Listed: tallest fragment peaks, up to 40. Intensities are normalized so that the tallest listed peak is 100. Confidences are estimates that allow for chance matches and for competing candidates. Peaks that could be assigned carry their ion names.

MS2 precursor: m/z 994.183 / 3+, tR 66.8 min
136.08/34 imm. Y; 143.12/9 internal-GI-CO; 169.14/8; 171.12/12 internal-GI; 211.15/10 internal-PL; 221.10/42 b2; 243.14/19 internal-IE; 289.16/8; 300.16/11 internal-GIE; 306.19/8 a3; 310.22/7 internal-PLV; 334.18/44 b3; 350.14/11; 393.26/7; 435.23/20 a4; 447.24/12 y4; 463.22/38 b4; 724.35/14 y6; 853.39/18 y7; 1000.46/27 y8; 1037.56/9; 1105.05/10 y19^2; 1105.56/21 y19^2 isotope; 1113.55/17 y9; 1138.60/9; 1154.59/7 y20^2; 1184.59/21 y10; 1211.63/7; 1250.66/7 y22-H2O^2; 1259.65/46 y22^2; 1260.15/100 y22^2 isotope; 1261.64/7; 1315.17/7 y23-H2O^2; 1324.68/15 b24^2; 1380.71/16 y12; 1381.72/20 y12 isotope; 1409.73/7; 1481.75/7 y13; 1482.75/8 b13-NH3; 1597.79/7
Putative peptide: YGIEPLVTINHFDTPVALFENYGGWK (confidence 99%)
Formula: C142H202N32O39
Calculated mass: 2979.4807 Da
Cleavages seen: 14 of 25
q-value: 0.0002
Neutral mass: 2979.527 Da

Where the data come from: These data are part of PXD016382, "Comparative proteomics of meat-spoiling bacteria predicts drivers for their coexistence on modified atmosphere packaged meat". Sample details: material: bacterial cells; medium: meat simulation medium; time: exponential growth phase. The peptides result from digestion with trypsin. Data were collected with HCD fragmentation on Q Exactive HF-X.